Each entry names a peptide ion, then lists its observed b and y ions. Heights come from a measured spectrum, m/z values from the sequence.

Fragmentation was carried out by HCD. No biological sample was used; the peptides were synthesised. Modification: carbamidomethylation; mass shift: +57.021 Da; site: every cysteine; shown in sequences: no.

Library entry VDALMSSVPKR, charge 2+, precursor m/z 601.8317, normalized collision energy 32
175.1190 14 y1, 215.1026 36 b2, 286.1397 74 b3, 337.2032 2 y6++,
399.2238 15 b4, 400.2667 27 y3, 402.7234 12 y7++, 459.2655 8 y8++,
494.7841 11 y9++, 499.3351 10 y4, 530.2643 2 b5, 552.2975 6 y10++,
586.3671 23 y5, 673.3992 91 y6, 804.4396 100 y7, 917.5237 25 y8,
988.5608 17 y9, 1103.5878 10 y10

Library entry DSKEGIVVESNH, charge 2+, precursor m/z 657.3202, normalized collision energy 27
156.0768 60 y1, 203.0663 3 b2, 270.1197 17 y2, 331.1612 21 b3,
357.1517 37 y3, 414.7267 1 b8++, 460.2038 54 b4, 486.1943 45 y4,
517.2253 15 b5, 556.2908 63 y10++, 585.2627 60 y5, 599.8068 100 y11++,
630.3093 36 b6, 684.3311 88 y6, 729.3777 22 b7, 797.4152 14 y7,
828.4462 16 b8, 854.4366 74 y8, 957.4888 8 b9, 983.4792 52 y9,
1044.5208 3 b10, 1111.5742 3 y10, 1158.5637 8 b11

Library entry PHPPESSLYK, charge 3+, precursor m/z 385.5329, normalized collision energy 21
147.1128 42 y1, 235.1190 68 b2, 255.6497 13 y4++, 279.6372 87 b5++,
299.1658 13 y5++, 310.1761 42 y2, 323.1532 25 b6++, 332.1717 11 b3,
423.2602 28 y3, 460.7398 44 y8++, 510.2922 50 y4, 558.2671 14 b5,
597.3243 100 y5, 726.3668 11 y6

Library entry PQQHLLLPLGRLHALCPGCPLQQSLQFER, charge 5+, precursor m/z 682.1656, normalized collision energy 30
175.1190 33 y1, 226.1186 25 b2, 246.1217 5 b4++, 290.1479 3 y4++,
302.6637 17 b5++, 304.1616 13 y2, 354.1772 13 b3, 359.2057 19 b6++,
415.7478 11 b7++, 451.2299 38 y3, 454.2352 5 y7++, 464.2742 8 b8++,
491.2361 19 b4, 501.9684 8 b13+++, 518.2645 3 y8++, 525.6475 17 b14+++,
563.3422 11 b15+++, 579.2885 54 y4, 604.3202 27 b5, 616.6857 66 b16+++,
623.3329 10 y10++, 668.0438 36 b18+++, 683.9195 5 b12++, 692.3726 53 y5,
717.4042 27 b6, 721.3873 34 b19+++, 752.4490 21 b13++, 779.4046 100 y6,
787.9675 30 b14++, 791.4329 7 b21+++, 830.4883 32 b7, 834.1191 3 b22+++,
844.5096 45 b15++, 907.4632 94 y7, 924.5249 66 b16++, 927.5411 9 b8,
1001.5620 21 b18++, 1035.5217 67 y8, 1040.6251 3 b9, 1081.5773 11 b19++,
1148.6058 5 y9, 1186.6458 3 b21++, 1245.6586 12 y10